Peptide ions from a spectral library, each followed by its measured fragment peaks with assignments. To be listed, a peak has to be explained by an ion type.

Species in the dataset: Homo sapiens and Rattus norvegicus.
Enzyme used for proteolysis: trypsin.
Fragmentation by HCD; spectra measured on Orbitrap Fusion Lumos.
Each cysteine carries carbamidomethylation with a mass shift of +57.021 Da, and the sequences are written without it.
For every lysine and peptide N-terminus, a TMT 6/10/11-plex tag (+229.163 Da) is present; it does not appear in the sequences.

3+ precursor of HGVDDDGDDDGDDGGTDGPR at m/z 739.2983
1176.448 [4%] y12+
1061.419 [7%] y11+
1040.455 [6%] b8+
946.392 [17%] y10+
928.379 [4%] y10-H2O+
925.427 [5%] b7+
889.370 [8%] y9+
868.405 [12%] b6+
774.342 [23%] y8+
753.378 [15%] b5+
659.315 [42%] y7+
638.350 [21%] b4+
602.293 [9%] y6+
569.239 [3%] b9-H2O++
545.271 [5%] y5+
523.322 [24%] b3+
520.732 [4%] b8++
511.725 [3%] b8-H2O++
495.327 [13%] a3+
463.218 [6%] b7++
454.213 [3%] b7-H2O++
444.223 [5%] y4+
434.706 [14%] b6++
427.197 [4%] y4-NH3+
425.701 [6%] b6-H2O++
424.253 [39%] b2+
403.112 [7%] int(DDDG)
396.258 [3%] a2+
377.192 [18%] b5++
368.187 [3%] b5-H2O++
367.231 [26%] b1+
346.090 [5%] int(DDD)
339.236 [12%] a1+
329.195 [100%] y3+
319.679 [21%] b4++
312.169 [12%] y3-NH3+
288.085 [12%] int(DDG)
272.173 [7%] y2+
262.165 [3%] b3++
255.147 [9%] y2-NH3+
231.063 [19%] int(DD)
230.172 [22%] intact tag
212.630 [6%] b2++
203.068 [9%] int(DD-CO)
184.119 [6%] b1++
175.120 [12%] y1+
173.057 [10%] int(DG)
145.062 [4%] int(DG-CO)
Reliability: firm

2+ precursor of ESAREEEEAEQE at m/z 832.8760
1389.642 [19%] b10+
1361.653 [40%] a10+
1306.546 [24%] y11+
1260.601 [13%] b9+
1232.606 [16%] a9+
1189.561 [33%] b8+
1172.535 [30%] b8-NH3+
1161.567 [30%] a8+
1060.521 [15%] b7+
1043.492 [41%] b7-NH3+
914.448 [56%] b6-NH3+
824.370 [14%] precursor-NH3++
785.404 [58%] b5-NH3+
759.853 [25%] b11++ isotope
759.355 [18%] b11++
695.325 [57%] b10++
656.361 [46%] b4-NH3+
630.803 [39%] b9++
595.284 [100%] b8++
530.763 [34%] b7++
517.290 [25%] b3+
466.241 [31%] b6++
446.248 [20%] b2+
359.215 [37%] b1+
331.220 [20%] a1+
259.094 [78%] y2-NH3+
258.110 [82%] y2-H2O+
230.172 [55%] intact tag
201.088 [20%] int(EA)
173.093 [18%] int(EA-CO)
148.061 [22%] y1+
102.056 [66%] E immonium
101.072 [19%] Q immonium
Reliability: firm

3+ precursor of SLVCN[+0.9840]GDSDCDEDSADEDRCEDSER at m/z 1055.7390
1451.546 [6%] y12-NH3+
1178.526 [6%] b9+
1095.384 [8%] y18++
994.355 [9%] y16++
976.467 [11%] b7+
934.373 [10%] y7-NH3+
856.823 [13%] y14++
804.417 [36%] b5+
795.298 [27%] y6+
734.787 [27%] y12++
689.389 [18%] b4+
661.395 [10%] a4+
635.268 [7%] y5+
598.240 [20%] y9++
561.211 [9%] int(EDRC)
533.719 [13%] y8++
529.358 [51%] b3+
506.223 [17%] y4+
501.363 [15%] a3+
476.204 [31%] y7++
467.690 [6%] y7-NH3++
430.289 [74%] b2+
412.279 [7%] b2-H2O+
405.110 [8%] int(CDE)
402.294 [24%] a2+
391.196 [100%] y3+
360.106 [6%] int(DED)
317.204 [61%] b1+
289.209 [19%] a1+
288.084 [6%] int(N[+0.9840]GD)
287.137 [7%] y2-NH3+
276.066 [13%] int(CN[+0.9840])
245.079 [8%] int(DE)
230.172 [48%] intact tag
217.083 [14%] int(SE)
203.067 [7%] int(DS)
199.073 [6%] int(SE-H2O)
189.088 [6%] int(SE-CO)
185.057 [8%] int(DS-H2O)
175.120 [72%] y1+
159.077 [6%] int(SA)
158.093 [15%] y1-NH3+
133.044 [20%] C(cam) immonium
112.088 [10%] R-NH3 immonium
Reliability: firm

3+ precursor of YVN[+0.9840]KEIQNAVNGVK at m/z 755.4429
930.566 [8%] y7+
913.538 [7%] y7-NH3+
829.507 [9%] y11++
816.518 [6%] y6+
809.968 [4%] b10++
760.934 [7%] b9++ isotope
760.432 [6%] b9++
749.774 [5%] precursor-NH3+++
745.482 [10%] y5+
728.455 [4%] y5-NH3+
724.917 [17%] b8++
667.892 [7%] b7++
646.414 [24%] y4+
629.384 [4%] y4-NH3+
607.333 [45%] b3+
547.322 [14%] b5++
532.369 [16%] y3+
492.306 [17%] b2+
487.311 [5%] int(KE)
482.800 [5%] b4++
475.347 [7%] y2+
464.310 [6%] a2+
393.236 [30%] b1+
376.278 [50%] y1+
365.241 [12%] a1+
230.172 [100%] intact tag
136.077 [7%] Y immonium
Reliability: firm